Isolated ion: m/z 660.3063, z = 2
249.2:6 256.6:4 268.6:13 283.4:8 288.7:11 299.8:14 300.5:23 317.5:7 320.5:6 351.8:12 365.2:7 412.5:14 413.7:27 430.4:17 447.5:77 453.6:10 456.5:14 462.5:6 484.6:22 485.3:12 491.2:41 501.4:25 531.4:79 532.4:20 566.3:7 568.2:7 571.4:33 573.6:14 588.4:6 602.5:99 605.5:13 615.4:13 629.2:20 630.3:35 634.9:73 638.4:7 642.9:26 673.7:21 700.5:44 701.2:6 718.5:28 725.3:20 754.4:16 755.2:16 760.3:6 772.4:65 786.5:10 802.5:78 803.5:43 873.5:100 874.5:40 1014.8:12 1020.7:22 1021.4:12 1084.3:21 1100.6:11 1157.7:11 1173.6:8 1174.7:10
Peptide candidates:
1) NANM(ox)AEAANQAAK, probability 0.99
Modified residues: oxidation on M4; Theoretical neutral mass: 1318.5936 Da; Precursor mass error: +3.4 ppm; From protein: Secreted protein (SLIV_05455, A0ABN4DNC0)
Labelled peaks: 283.4 [b3-NH3]; 300.5 [b3]; 430.4 [b4-NH3]; 447.5 [b4]; 501.4 [b5-NH3]; 531.4 [y5]; 532.4 [y5 M+1]; 568.2 [y11^2+]; 602.5 [y6]; 673.7 [y7]; 700.5 [b7-H2O]; 718.5 [b7]; 802.5 [y8]; 803.5 [y8 M+1]; 873.5 [y9]; 874.5 [y9 M+1]; 1020.7 [y10]; 1173.6 [b12]

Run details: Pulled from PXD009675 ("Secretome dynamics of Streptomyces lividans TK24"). The sample comes from Streptomyces lividans TK24. The study follows how the secreted proteome of Streptomyces lividans TK24 changes with growth medium and growth phase. Cultures were grown in minimal medium, minimal medium with casamino acids, nutrient broth or phage medium. Culture supernatants were sampled in mid-log, late-log and stationary phase, with biological replicates. Conditions of this sample: strain: TK24; material: culture supernatant (secretome); medium: minimal medium; time: late-log exponential phase; method: in-solution digestion. The digest was prepared with trypsin. Which fragmentation method? CID. MS2 resolution: low (0.5 m/z tolerance).